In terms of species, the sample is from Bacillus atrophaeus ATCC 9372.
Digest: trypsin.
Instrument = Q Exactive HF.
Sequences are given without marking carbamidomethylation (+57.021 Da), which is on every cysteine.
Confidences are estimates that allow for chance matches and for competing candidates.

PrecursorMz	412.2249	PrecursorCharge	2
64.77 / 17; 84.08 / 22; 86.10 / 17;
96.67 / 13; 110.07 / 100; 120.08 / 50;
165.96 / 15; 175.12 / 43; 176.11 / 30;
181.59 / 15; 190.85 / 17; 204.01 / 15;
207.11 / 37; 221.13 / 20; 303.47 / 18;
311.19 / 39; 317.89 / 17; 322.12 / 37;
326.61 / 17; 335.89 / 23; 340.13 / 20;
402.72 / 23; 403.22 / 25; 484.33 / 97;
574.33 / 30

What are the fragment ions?
Imm-L/I (86.10), Imm-H (110.07), y1 (175.12), y5²⁺ (311.19), b3-H2O (322.12), b3 (340.13), precursor-H2O²⁺ (403.22), y4 (484.33)

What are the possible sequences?
  SDHPLVR | 95%